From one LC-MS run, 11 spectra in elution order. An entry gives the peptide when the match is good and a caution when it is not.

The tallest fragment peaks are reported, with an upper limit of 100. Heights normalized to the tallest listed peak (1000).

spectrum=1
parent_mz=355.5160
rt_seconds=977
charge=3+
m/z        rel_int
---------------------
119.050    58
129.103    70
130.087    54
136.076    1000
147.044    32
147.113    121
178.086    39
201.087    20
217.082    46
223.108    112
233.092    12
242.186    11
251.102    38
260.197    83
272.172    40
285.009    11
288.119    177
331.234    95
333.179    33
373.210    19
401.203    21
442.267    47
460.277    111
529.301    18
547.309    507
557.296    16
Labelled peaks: no ion series assigned
Likeliest peptide: not identified
Measured neutral mass: 1063.526 Da

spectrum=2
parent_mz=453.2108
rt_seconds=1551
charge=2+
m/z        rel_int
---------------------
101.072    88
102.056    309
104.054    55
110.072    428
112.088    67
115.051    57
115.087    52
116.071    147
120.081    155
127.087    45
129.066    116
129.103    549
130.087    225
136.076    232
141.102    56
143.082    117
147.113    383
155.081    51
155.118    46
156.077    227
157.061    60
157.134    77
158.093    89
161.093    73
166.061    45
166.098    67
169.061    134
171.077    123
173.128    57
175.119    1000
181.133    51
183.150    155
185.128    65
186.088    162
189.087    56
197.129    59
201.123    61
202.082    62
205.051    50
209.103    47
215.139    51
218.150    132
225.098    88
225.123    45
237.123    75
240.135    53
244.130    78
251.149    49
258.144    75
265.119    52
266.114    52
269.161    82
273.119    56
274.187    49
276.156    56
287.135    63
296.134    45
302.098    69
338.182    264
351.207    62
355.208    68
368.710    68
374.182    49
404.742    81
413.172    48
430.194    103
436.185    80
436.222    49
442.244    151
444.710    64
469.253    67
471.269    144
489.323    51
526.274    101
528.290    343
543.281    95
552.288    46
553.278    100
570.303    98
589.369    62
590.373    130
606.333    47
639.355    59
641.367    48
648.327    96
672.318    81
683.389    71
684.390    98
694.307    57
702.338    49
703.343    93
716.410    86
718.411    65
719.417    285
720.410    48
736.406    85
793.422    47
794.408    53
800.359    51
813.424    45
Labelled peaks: no ion series assigned
Likeliest peptide: unknown
Measured neutral mass: 904.407 Da

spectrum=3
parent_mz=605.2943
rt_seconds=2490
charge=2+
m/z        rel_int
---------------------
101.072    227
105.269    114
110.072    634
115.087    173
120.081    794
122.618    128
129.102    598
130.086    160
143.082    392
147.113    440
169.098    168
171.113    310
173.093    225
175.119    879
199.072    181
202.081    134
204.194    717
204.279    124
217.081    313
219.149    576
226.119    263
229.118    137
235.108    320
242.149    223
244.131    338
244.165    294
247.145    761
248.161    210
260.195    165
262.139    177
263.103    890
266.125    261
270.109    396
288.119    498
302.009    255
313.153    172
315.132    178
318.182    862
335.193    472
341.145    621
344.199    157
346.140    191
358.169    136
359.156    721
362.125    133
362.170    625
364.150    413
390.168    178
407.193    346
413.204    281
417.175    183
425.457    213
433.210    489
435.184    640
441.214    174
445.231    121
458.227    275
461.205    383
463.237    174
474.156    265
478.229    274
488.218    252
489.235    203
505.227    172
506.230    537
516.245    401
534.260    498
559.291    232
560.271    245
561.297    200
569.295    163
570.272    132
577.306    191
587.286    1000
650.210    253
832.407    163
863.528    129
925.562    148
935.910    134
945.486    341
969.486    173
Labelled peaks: no ion series assigned
Likeliest peptide: no reliable match
Measured neutral mass: 1208.574 Da

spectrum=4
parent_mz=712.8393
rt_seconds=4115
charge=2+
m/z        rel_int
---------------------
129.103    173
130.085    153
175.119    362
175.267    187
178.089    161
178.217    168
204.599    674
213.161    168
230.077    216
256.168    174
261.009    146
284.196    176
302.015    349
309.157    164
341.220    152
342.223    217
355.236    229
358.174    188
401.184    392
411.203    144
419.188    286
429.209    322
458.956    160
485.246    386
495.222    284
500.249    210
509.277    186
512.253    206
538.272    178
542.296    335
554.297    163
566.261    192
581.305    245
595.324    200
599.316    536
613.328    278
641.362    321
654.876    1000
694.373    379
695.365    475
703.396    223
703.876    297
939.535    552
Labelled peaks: no ion series assigned
Likeliest peptide: unassigned
Measured neutral mass: 1423.664 Da

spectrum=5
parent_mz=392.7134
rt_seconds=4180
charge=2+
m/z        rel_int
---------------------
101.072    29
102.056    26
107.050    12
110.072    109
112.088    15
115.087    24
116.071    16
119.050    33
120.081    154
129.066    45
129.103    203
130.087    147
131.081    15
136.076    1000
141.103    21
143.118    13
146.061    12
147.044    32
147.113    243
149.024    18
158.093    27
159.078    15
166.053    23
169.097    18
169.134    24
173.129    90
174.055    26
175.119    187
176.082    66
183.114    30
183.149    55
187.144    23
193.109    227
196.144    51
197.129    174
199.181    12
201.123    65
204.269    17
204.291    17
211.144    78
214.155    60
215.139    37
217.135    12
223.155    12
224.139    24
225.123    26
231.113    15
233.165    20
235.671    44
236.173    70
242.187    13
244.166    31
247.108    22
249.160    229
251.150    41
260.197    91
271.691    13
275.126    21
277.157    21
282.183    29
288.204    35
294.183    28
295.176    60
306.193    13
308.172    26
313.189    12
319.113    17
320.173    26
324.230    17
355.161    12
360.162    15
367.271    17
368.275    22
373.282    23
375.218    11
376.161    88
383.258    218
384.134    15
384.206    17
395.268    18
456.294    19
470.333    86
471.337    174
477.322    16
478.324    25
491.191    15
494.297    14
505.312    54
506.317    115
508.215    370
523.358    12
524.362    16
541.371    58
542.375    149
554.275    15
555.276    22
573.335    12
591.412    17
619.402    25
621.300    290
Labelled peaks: no ion series assigned
Likeliest peptide: not identified
Measured neutral mass: 783.412 Da

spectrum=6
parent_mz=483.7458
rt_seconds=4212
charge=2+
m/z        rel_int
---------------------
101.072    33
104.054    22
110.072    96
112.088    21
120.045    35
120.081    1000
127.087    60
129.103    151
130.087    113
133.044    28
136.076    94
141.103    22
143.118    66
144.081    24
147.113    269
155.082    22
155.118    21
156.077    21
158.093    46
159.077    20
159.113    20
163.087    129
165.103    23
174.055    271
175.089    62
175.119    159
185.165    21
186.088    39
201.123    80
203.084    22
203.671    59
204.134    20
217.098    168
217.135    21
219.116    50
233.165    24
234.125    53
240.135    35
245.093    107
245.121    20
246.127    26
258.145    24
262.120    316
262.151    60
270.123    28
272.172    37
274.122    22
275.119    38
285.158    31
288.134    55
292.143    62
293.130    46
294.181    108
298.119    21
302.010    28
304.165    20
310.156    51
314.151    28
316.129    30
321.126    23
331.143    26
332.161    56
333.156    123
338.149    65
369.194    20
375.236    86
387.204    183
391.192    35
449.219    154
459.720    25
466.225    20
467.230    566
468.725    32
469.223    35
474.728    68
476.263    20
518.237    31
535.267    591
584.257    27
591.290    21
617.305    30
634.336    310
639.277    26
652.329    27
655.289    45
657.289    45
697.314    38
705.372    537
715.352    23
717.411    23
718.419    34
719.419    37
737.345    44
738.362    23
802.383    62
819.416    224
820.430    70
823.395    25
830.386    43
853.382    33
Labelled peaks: y(1)+ +R = 175.119; y(2)+ +S = 262.151; y(3)+ +L = 375.236; y(4)+ +C[Carbamidomethyl] = 535.267; y(5)+ +V = 634.336; y(6)+ +A = 705.372; y(7)+ +N = 819.416; b(2)+ +FN = 262.120; b(3)+ +A = 333.156; y(1)-NH3+ = 158.093; y(4)-NH3+ = 518.237; y(5)-NH3+ = 617.305; y(7)-NH3+ = 802.383; b(2)-NH3+ = 245.093; b(3)-NH3+ = 316.129; a(2)+ = 234.125; internal NA = 186.088; internal LS = 201.123; internal C[Carbamidomethyl]L-CO = 246.127; internal C[Carbamidomethyl]L = 274.122; internal NAV = 285.158; internal AVC[Carbamidomethyl] = 331.143; imm. R-NH3 = 112.088; imm. F = 120.081; imm. C(cam) = 133.044
Likeliest peptide: FNAVC[Carbamidomethyl]LSR (0.98)
Calculated mass: 965.4753 Da
Source protein: Agrin (AGRN, O00468)
Species: Homo sapiens
Measured neutral mass: 965.477 Da
Order not shown by the fragments: none

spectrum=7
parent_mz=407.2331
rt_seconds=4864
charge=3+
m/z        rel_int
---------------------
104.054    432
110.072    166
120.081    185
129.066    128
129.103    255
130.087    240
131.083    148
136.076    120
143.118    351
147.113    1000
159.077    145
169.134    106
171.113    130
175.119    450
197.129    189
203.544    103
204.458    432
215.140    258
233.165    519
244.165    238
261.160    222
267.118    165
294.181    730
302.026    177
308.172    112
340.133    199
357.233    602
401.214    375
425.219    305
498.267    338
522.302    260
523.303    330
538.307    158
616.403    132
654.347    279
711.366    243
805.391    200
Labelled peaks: no ion series assigned
Likeliest peptide: unknown
Measured neutral mass: 1218.677 Da

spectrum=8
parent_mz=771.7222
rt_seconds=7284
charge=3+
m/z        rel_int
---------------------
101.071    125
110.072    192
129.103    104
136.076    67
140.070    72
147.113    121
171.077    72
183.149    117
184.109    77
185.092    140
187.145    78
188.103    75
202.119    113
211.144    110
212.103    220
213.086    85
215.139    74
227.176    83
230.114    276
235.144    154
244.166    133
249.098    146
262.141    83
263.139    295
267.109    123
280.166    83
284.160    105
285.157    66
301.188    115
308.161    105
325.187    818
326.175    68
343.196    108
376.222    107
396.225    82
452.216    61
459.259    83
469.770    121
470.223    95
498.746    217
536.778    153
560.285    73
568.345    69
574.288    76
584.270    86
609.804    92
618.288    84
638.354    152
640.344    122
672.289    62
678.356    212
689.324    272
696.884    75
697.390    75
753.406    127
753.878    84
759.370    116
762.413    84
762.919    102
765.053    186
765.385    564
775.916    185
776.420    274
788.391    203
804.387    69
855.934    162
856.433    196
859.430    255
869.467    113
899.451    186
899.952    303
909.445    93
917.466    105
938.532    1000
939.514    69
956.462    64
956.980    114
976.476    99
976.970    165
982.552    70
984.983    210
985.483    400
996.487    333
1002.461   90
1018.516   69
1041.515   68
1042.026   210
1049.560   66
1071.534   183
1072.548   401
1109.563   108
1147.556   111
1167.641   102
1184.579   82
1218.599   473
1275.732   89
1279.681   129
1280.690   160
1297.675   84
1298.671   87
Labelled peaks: no ion series assigned
Likeliest peptide: none found
Measured neutral mass: 2312.145 Da
A peptide near this m/z would explain some peaks: QTIGNSC[Carbamidomethyl]GTIGLIHAVANNQDK (3+, m/z 771.05): y(1)+ = 147.113; b(2)+ = 230.114; y(2)+ = 262.141; b(3)+ = 343.196; y(5)+ = 618.288; y(6)+ = 689.324; y(7)+ = 788.391; y(8)+ = 859.430; y(9)+ = 996.487; y(10)+ = 1109.563; y(12)+ = 1279.681

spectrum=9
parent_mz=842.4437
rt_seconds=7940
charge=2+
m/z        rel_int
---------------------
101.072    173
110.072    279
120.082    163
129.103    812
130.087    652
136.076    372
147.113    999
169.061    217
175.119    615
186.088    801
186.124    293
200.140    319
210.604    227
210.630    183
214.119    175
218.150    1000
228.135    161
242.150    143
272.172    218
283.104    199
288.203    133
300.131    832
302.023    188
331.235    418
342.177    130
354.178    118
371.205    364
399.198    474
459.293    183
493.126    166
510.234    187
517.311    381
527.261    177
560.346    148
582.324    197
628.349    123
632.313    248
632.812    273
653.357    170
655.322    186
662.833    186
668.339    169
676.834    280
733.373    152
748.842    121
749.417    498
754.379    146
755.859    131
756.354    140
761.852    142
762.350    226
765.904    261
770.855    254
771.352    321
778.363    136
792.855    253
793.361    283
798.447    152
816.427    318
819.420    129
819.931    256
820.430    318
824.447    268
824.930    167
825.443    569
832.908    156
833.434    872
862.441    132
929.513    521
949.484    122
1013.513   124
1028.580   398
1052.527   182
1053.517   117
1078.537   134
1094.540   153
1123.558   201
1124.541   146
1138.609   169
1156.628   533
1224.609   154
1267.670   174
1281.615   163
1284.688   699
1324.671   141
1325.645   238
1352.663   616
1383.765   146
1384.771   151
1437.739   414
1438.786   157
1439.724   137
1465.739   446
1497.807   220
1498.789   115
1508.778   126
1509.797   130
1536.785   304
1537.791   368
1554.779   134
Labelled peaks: no ion series assigned
Likeliest peptide: no reliable match
Measured neutral mass: 1682.873 Da

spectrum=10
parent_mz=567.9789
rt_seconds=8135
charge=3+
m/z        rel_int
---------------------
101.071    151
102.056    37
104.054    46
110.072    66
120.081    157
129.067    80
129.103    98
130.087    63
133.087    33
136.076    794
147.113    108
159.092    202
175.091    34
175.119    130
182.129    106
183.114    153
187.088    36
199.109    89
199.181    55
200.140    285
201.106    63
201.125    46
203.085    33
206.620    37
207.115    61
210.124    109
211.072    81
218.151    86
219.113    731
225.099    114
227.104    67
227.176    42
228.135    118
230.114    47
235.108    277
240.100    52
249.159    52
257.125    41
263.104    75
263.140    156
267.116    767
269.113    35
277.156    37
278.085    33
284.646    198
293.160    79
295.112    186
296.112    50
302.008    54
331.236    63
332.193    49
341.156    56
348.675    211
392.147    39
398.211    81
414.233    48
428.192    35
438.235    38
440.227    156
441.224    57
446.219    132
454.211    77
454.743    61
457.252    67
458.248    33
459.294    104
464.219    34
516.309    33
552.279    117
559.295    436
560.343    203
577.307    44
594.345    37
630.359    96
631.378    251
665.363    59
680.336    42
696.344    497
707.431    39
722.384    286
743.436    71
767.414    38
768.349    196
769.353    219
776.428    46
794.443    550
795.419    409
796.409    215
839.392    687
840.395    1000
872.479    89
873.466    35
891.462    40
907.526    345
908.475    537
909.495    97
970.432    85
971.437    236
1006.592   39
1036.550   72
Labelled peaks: no ion series assigned
Likeliest peptide: none found
Measured neutral mass: 1700.915 Da

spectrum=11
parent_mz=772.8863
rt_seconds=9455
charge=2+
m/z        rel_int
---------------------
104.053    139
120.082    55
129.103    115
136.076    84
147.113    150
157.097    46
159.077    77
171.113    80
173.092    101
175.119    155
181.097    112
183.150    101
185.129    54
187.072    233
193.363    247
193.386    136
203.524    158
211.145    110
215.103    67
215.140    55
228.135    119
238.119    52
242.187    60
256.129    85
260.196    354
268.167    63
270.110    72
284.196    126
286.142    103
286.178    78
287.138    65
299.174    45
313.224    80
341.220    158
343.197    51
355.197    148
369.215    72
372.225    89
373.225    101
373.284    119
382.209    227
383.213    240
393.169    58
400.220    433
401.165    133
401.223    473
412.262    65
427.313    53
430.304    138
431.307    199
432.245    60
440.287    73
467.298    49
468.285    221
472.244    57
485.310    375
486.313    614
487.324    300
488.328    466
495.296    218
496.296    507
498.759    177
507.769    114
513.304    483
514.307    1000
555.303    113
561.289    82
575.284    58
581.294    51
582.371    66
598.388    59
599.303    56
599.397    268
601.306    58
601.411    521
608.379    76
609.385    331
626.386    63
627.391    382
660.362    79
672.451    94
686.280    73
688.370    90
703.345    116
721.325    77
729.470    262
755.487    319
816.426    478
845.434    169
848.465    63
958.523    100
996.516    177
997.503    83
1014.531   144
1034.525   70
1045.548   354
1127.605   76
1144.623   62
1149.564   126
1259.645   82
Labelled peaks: no ion series assigned
Likeliest peptide: no confident match
Measured neutral mass: 1543.758 Da
A peptide near this m/z would explain some peaks: GEVDVSLANVEGDLK (2+, m/z 772.90): y(1)+ = 147.113; b(2)+ = 187.072; y(2)+ = 260.196; b(3)+ = 286.142; b(4)+ = 401.165; y(4)+ = 432.245; y(5)+ = 561.289; y(8)+ = 845.434; y(9)+ = 958.523; y(10)+ = 1045.548; y(11)+ = 1144.623; y(12)+ = 1259.645

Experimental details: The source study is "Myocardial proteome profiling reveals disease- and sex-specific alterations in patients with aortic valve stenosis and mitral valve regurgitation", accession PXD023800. Taxon: Homo sapiens. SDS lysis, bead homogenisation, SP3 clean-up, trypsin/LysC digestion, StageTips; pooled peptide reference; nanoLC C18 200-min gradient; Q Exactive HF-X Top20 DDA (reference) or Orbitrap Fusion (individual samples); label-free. The sample: run type: pooled QC; method: Q Exactive HF-X, label-free data-dependent acquisition, unfractionated. Cleavage enzyme: trypsin. Fragmentation mode: HCD.